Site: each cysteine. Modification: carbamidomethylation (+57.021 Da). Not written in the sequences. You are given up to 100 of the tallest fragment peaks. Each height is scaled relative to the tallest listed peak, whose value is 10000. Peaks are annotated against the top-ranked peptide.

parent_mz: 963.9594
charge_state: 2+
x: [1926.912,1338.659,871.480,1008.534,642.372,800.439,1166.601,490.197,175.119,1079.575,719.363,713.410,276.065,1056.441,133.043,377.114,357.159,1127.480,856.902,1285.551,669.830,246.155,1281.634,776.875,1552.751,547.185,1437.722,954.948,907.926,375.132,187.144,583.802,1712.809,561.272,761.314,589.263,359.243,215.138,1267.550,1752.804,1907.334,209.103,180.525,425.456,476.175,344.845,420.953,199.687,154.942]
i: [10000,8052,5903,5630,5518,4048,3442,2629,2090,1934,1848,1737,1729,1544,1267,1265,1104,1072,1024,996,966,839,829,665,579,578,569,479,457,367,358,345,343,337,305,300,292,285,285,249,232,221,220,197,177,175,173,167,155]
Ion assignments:
m/z 133.04: immonium C(cam)
m/z 175.12: y1
m/z 187.14: a2
m/z 209.10: int. AH
m/z 215.14: b2
m/z 246.16: y2
m/z 276.07: int. CD
m/z 357.16: b3-H2O
m/z 359.24: y3
m/z 375.13: int. CDV
m/z 377.11: int. TCD
m/z 490.20: b4
m/z 561.27: a5
m/z 583.80: y11²⁺
m/z 589.26: b5
m/z 642.37: y5
m/z 669.83: y13²⁺
m/z 713.41: y6
m/z 719.36: y14²⁺
m/z 761.31: b7
m/z 776.88: y15²⁺
m/z 800.44: y7
m/z 856.90: y16²⁺
m/z 871.48: y8
m/z 954.95: prec-H2O²⁺
m/z 1008.53: y9
m/z 1056.44: b10
m/z 1079.58: y10
m/z 1127.48: b11
m/z 1166.60: y11
m/z 1267.55: b13-H2O
m/z 1281.63: y12
m/z 1285.55: b13
m/z 1338.66: y13
m/z 1437.72: y14
m/z 1552.75: y15
m/z 1752.80: b17
m/z 1926.91: prec
Peptide call: LTCDVGDSAHASAPWLAR (confidence 99%)
PTMs: only the fixed ones
Formula: C82H127N25O27S
Matched intensity: 96%
Cleavages seen: 15 of 17
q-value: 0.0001
Protein: Putative [LysW]-lysine/[LysW]-ornithine hydrolase (lysK, A0A060HLK9)
Measured neutral mass: 1925.904 Da

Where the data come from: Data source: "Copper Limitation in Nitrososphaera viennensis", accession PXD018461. Sample origin: Nitrososphaera viennensis EN76. Recorded for this sample: strain: EN76; material: cells; treatment: copper limitation (TETA chelator); time: 13 days; extract: TRIzol protein extract. The digesting enzyme was trypsin. Acquired on Q Exactive Plus. Where isotope peaks gave a fragment's charge, it was converted to its singly charged m/z.